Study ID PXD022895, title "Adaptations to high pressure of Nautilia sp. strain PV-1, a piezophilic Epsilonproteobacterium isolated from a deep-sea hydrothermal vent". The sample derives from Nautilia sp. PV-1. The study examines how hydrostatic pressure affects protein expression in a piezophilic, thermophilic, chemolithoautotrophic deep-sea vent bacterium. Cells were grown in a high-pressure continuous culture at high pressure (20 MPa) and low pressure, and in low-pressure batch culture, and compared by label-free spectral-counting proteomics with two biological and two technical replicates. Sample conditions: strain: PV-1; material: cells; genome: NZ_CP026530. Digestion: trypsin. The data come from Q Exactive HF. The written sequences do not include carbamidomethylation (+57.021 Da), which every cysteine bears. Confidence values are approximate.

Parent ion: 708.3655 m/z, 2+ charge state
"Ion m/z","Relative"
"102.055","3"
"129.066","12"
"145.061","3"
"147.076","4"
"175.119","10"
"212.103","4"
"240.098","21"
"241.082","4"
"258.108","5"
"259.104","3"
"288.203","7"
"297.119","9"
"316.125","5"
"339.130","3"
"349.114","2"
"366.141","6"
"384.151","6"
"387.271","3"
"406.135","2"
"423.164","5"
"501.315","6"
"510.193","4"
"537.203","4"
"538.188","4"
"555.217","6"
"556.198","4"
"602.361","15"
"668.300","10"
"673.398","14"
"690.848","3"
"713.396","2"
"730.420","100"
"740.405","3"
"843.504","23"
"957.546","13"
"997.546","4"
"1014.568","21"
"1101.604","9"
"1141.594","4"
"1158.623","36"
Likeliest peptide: EQGSGNIGATNVLR, 0.99
PTMs: none
Theoretical neutral mass: 1414.7165 Da
Precursor error: -0.0 ppm
Explained intensity: 89%
Cleavages seen: 12 of 13
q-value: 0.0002
Source protein: Glycerol-3-phosphate acyltransferase (plsY, B9L7L8)
Protein positions: 33-46
Measured neutral mass: 1414.716 Da
Matched peaks:
mz,ion
730.420,y7
1158.623,y12
843.504,y8
240.098,b2-H2O
1014.568,y10
602.361,y5
673.398,y6
957.546,y9
129.066,internal-GA
668.300,b7-H2O
175.119,y1
297.119,b3-H2O
1101.604,y11
288.203,y2
501.315,y4
555.217,b6-H2O
384.151,b4-H2O
258.108,b2
316.125,internal-GSGN
556.198,b6-NH3
997.546,y10-NH3
1141.594,y12-NH3
241.082,b2-NH3
102.055,a1
387.271,y3
259.104,internal-SGN
145.061,internal-GS
713.396,y7-NH3